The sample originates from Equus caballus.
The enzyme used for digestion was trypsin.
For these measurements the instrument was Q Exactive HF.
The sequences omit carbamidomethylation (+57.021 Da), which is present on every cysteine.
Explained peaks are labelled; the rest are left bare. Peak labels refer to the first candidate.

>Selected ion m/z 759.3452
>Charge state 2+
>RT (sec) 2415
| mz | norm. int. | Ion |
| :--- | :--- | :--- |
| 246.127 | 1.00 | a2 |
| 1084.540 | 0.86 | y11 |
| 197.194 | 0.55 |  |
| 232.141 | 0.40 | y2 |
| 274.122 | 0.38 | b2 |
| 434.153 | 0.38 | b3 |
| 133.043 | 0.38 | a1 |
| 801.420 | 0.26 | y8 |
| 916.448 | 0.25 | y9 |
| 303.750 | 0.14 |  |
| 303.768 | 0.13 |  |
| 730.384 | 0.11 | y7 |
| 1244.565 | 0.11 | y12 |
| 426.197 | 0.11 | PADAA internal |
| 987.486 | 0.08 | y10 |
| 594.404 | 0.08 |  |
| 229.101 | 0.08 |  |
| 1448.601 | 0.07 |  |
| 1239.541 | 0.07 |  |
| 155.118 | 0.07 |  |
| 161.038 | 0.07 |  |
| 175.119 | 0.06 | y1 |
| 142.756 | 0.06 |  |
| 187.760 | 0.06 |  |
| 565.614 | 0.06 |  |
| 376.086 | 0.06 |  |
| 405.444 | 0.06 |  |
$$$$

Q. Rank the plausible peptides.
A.
1. CLCPADAALQADGR: near certain

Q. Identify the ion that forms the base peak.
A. The m/z 246.127 peak is a2, meaning the first 2 residues (CL), charge 1+, minus CO.

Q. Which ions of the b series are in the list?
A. b2 and b3.